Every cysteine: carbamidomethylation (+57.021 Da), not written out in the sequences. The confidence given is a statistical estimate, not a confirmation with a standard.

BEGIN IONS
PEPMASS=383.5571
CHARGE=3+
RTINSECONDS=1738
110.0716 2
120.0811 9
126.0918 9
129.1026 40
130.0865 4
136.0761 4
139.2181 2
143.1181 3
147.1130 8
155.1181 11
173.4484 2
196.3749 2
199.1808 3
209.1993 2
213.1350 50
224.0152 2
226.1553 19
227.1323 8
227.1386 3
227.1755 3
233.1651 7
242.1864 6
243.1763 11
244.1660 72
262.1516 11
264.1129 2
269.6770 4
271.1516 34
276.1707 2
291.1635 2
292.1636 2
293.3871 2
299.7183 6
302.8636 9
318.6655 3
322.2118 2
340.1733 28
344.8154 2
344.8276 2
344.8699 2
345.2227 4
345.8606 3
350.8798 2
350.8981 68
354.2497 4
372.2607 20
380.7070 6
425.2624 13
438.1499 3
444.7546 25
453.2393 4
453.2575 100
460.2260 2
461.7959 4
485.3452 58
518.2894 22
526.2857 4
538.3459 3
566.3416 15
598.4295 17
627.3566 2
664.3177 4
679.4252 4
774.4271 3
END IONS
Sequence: RNS[Phospho]LILKPK
Chance of being right: 99%
Calculated mass: 1147.6478 Da; Precursor mass error: +1.4 ppm; Intensity explained: 69%; Cleavages seen: 7 of 8; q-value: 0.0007; Stretches of unproven order: R1-N2
Peaks accounted for: 147.1130 y1+; 244.1660 y2+; 372.2607 y3+; 485.3452 y4+; 243.1763 y4++; 598.4295 y5+; 299.7183 y5++; 271.1516 b2+; 438.1499 b3+; 664.3177 b5+; 453.2575 b7++; 129.1026 y1-H2O+; 130.0865 y1-NH3+; 226.1553 y2-H2O+; 227.1386 y2-NH3+; 354.2497 y3-H2O+; 340.1733 b3-H3PO4+; 227.1323 b4-H3PO4++; 566.3416 b5-H3PO4+; 679.4252 b6-H3PO4+; 350.8981 prec-H3PO4+++; 199.1808 int(LI-CO); 227.1755 int(LI); 242.1864 int(LK)

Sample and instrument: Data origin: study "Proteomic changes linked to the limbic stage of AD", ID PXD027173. Taxon: Homo sapiens. Sample conditions: material: brain tissue, entorhinal cortex; clinical group: Alzheimer's disease (Braak stage III-IV); extract: Fe(III)-IMAC phosphopeptide enrichment. The digesting enzyme was trypsin. MS2 spectra: HCD, acquired on Q Exactive HF.